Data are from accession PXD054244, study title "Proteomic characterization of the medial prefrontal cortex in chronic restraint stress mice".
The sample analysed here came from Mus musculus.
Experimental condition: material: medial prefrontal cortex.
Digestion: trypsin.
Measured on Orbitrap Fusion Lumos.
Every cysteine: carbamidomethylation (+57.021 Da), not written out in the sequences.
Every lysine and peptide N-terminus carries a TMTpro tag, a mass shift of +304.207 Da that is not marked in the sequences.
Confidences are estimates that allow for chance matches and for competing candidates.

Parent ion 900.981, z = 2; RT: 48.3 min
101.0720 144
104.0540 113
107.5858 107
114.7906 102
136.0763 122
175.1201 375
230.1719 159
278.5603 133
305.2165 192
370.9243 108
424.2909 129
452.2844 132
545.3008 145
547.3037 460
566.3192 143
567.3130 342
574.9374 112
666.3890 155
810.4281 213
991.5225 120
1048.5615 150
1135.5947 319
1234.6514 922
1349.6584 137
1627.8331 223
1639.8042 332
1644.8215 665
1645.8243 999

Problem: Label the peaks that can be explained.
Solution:
101.0720: imm Q
104.0540: imm M
175.1201: y1
305.2165: whole tag
424.2909: a1
452.2844: b1
547.3037: y4
567.3130: b2
666.3890: b3
810.4281: b5
991.5225: y8
1048.5615: y9
1135.5947: y10
1234.6514: y11
1349.6584: y12

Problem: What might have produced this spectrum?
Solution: FDVSGLTTEQMLR
Estimated confidence: 0.99

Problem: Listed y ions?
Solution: y1, y4, y8, y9, y10, y11 and y12.